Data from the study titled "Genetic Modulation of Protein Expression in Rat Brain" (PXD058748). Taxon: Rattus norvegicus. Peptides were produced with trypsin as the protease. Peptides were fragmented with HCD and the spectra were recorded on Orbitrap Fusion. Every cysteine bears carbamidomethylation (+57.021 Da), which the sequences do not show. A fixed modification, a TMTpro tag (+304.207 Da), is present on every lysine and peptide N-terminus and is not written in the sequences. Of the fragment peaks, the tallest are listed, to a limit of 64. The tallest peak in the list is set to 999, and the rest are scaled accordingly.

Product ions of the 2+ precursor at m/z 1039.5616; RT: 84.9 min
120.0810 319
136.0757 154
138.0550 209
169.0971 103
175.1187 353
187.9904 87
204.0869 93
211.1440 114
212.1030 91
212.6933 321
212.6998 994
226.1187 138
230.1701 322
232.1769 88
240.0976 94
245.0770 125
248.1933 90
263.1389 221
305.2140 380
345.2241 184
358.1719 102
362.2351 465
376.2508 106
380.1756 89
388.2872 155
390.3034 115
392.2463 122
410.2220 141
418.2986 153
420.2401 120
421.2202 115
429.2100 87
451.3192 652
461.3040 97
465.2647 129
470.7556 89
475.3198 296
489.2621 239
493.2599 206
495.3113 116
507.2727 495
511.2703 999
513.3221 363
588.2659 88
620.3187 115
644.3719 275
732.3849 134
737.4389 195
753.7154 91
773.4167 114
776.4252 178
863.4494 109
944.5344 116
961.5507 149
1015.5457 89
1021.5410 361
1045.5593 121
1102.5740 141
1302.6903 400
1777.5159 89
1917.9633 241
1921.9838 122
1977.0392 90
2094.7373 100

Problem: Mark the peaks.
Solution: 175.1187 is y1; 345.2241 is y3; 644.3719 is y6; 773.4167 is y7; 1015.5457 is y9; 1102.5740 is y10; 1302.6903 is y12; 362.2351 is b1; 475.3198 is b2; 776.4252 is b4; 863.4494 is b5; 1045.5593 is b7-H2O; 305.2140 is cleaved tag

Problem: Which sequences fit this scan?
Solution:
* GLWDSLSIEEAVEAVR (99%)

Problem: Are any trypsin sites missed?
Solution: Zero missed sites.

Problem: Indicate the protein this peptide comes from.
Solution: PH domain leucine-rich repeat protein phosphatase 1 (Phlpp1, Q9WTR8), residues 1338 to 1353 (other genes whose proteins hold it: 1).